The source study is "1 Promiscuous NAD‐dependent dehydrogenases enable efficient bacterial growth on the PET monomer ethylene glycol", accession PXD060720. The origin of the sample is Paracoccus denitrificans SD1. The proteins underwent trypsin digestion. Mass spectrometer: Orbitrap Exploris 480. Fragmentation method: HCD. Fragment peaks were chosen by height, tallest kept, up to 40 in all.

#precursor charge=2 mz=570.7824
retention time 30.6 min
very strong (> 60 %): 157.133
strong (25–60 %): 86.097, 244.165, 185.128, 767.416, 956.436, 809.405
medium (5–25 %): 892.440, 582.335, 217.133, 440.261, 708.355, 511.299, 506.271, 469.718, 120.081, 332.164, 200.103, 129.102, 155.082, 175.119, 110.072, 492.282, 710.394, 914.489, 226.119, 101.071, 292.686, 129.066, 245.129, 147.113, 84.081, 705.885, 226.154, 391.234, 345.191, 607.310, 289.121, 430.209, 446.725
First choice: AIM(ox)TTDTFPK
Chance of being right: 0.99
Mods: oxidation on M3 | Formula: C50H81N11O17S | Theoretical neutral mass: 1139.5533 Da | Matched intensity: 66% | Bonds covered: 8 of 9 | Observed mass: 1139.550 Da
Marked peaks: 84.081 [Imm-K-17], 86.097 [Imm-L/I], 120.081 [Imm-F], 129.102 [y1-18], 147.113 [y1], 157.133 [a2], 185.128 [b2], 217.133 [int. FP-28], 226.154 [y2-18], 244.165 [y2], 245.129 [int. FP], 332.164 [b3], 391.234 [y3], 469.718 [y8-18^2], 492.282 [y4], 607.310 [y5], 708.355 [y6], 809.405 [y7], 892.440 [y8-64], 956.436 [y8]
Further peaks fit a co-eluting peptide: AGPFGQAAPAPR/2 at m/z 570.30, with 129.066 [b2], 175.119 [y1], 226.119 [b3], 430.209 [b5], 440.261 [y4], 511.299 [y5], 582.335 [y6], 710.394 [y7], 767.416 [y8], 914.489 [y9]